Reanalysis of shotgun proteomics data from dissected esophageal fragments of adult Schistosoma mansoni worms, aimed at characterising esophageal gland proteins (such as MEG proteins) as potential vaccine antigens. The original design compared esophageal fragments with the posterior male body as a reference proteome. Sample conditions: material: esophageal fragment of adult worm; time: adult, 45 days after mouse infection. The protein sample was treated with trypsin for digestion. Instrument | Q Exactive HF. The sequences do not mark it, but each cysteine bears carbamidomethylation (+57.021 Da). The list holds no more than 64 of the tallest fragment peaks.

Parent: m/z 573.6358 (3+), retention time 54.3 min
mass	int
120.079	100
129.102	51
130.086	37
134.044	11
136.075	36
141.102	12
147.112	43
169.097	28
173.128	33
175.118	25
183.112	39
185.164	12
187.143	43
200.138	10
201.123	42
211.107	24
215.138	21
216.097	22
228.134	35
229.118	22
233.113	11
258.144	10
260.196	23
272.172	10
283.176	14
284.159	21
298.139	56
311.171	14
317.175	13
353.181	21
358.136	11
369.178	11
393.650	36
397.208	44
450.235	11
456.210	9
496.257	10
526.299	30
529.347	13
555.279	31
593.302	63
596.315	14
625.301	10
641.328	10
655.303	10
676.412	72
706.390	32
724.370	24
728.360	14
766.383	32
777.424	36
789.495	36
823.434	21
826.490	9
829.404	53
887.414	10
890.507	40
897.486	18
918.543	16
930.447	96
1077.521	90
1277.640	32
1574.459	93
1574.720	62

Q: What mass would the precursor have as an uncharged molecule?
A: It is 1717.886 Da, since (m/z − 1.00728) × 3 gives that value.

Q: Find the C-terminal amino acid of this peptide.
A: Lysine, written K.

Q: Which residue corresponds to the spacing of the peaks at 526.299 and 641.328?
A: Delta = 115.029; match: asparagine (N) with deamidation (residue mass 115.027).

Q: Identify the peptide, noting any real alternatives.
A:
1. LNTLSLFTTSN[Deamidated]HIEK: near certain

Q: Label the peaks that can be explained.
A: imm(F) at 120.08; y8 at 930.45; y9 at 1077.52; y7 at 829.40; y1-H2O at 129.10; y1 at 147.11; b8 at 890.51; y1-NH3 at 130.09; b2 at 228.13; y11 at 1277.64; y4 at 526.30; b2-NH3 at 211.11; y6 at 728.36; b3-H2O at 311.17; a2 at 200.14; y5 at 641.33; y2-H2O at 258.14

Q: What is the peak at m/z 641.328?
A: The ion y5 accounts for m/z 641.328: the last 5 residues (NHIEK), charge 1+.

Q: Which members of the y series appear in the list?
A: y1, y4, y5, y6, y7, y8, y9 and y11.